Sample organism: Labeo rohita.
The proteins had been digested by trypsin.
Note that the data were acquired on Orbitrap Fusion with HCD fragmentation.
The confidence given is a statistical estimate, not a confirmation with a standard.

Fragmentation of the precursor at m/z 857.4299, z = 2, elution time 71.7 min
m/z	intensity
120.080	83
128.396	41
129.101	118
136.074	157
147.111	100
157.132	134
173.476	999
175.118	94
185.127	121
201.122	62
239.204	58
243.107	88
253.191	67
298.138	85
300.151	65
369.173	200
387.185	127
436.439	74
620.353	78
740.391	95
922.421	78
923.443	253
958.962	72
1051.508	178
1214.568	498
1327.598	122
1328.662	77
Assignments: 175.118: y1+; 620.353: y5+; 923.443: y8+; 1051.508: y9+; 1214.568: y10+; 185.127: b2+; 300.151: b3+; 387.185: b4+; 369.173: b4-H2O+; 157.132: a2+; 201.122: internal SI; 120.080: Imm-F; 136.074: Imm-Y
Possible identities:
1. AIDSIYQSTDFQGIR: high
Modified residues: none
Formula: C75H116N20O26
Calculated monoisotopic mass: 1712.8370 Da
Intensity explained: 50%
Backbone bonds with an ion: 8 of 14
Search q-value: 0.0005
Species: Labeo rohita
Order taken from the database: A1-I2, S8-D10, F11-I14